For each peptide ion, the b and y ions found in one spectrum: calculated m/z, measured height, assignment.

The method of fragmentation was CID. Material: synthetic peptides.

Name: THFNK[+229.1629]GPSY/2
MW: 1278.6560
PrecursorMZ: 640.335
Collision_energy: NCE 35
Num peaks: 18
239.114 41 b2
269.113 3 y2
366.166 11 y3
386.182 31 b3
423.187 13 y4
429.245 25 b5(2+)
447.748 1 y6(2+)
457.756 13 b6(2+)
500.225 26 b4
506.282 9 b7(2+)
521.282 14 y7(2+)
549.798 65 b8(2+)
589.811 32 y8(2+)
780.445 19 y5
857.483 34 b5
894.488 58 y6
914.505 20 b6
1041.557 100 y7

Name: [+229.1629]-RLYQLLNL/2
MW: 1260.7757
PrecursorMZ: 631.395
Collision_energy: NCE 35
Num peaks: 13
246.145 2 y2
386.271 2 b1
395.742 6 b4(2+)
452.284 11 b5(2+)
472.313 2 y4
499.355 2 b2
508.826 20 b6(2+)
565.848 100 b7(2+)
600.372 5 y5
662.419 2 b3
790.477 3 b4
903.561 6 b5
1016.645 10 b6

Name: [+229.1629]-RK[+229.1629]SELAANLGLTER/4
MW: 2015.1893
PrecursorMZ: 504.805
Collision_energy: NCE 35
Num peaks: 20
175.119 5 y1
248.515 2 b2(3+)
259.650 2 y4(2+)
304.162 5 y2
405.592 64 b7(3+)
472.762 32 y9(2+)
480.306 3 b4(2+)
518.293 30 y4
529.304 6 y10(2+)
538.003 15 b11(3+)
572.366 17 b6(2+)
575.315 100 y5
607.885 24 b7(2+)
614.700 11 b13(3+)
664.906 92 b8(2+)
688.399 9 y6
721.448 12 b9(2+)
749.959 26 b10(2+)
802.442 3 y7
806.501 2 b11(2+)

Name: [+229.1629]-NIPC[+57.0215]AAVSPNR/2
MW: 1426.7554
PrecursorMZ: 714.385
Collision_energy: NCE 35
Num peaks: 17
344.213 41 b1
386.215 4 y3
457.297 40 b2
473.247 9 y4
486.240 2 y9(2+)
542.782 2 y10(2+)
554.350 2 b3
572.315 3 y5
643.352 4 y6
785.418 4 b5
856.455 8 b6
874.420 3 y8
955.523 16 b7
971.473 100 y9
1042.555 12 b8
1084.557 10 y10
1253.651 5 b10

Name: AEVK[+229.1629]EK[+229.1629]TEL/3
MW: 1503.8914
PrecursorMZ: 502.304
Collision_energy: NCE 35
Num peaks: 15
201.087 8 b2
261.145 4 y2
300.155 4 b3
329.210 9 b4(2+)
362.192 15 y3
393.732 6 b5(2+)
424.750 2 y5(2+)
572.361 100 b6(2+)
603.379 25 y6(2+)
622.884 66 b7(2+)
652.913 17 y7(2+)
657.413 6 b4
687.406 17 b8(2+)
719.450 6 y4
848.493 6 y5

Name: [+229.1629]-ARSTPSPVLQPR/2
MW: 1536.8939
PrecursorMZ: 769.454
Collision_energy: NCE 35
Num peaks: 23
272.172 14 y2
301.207 5 b1
400.230 11 y3
415.240 19 b6(2+)
457.308 16 b2
513.314 27 y4
544.340 8 b3
569.843 32 b9(2+)
612.383 8 y5
633.872 100 b10(2+)
645.388 11 b4
682.398 27 b11(2+)
709.436 14 y6
742.441 16 b5
796.468 5 y7
829.473 8 b6
893.520 38 y8
994.568 22 y9
1025.594 19 b8
1081.600 41 y10
1138.678 24 b9
1266.737 54 b10
1363.790 19 b11

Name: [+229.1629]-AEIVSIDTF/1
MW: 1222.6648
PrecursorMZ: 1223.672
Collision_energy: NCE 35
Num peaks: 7
430.250 17 b2
543.334 22 b3
642.402 34 b4
729.434 28 b5
842.518 17 b6
957.545 100 b7
1058.593 30 b8

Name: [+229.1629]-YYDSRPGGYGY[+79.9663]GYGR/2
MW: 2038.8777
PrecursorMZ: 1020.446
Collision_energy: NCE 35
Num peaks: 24
393.234 5 b1
556.297 5 b2
671.324 100 b3
673.322 2 b10(2+)
685.288 6 y12(2+)
695.255 1 y5
752.276 3 y6
758.356 3 b4
824.333 1 y14(2+)
904.880 2 b13(2+)
914.457 17 b5
915.340 6 y7
933.390 4 b14(2+)
1011.510 7 b6
1029.383 3 y9
1068.531 2 b7
1125.553 1 b8
1126.435 17 y10
1282.536 1 y11
1288.616 2 b9
1369.568 57 y12
1484.595 1 y13
1647.659 1 y14
1865.773 1 b14

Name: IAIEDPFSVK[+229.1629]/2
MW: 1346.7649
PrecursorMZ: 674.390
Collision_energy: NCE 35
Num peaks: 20
298.213 7 b3
376.276 64 y1
403.752 8 y5(2+)
427.255 9 b4
461.266 6 y6(2+)
475.344 20 y2
525.787 2 y7(2+)
542.282 39 b5
562.376 14 y3
582.329 27 y8(2+)
617.848 4 y9(2+)
639.335 4 b6
709.445 7 y4
786.403 8 b7
806.497 100 y5
873.435 9 b8
921.524 41 y6
972.504 29 b9
1050.567 21 y7
1163.651 2 y8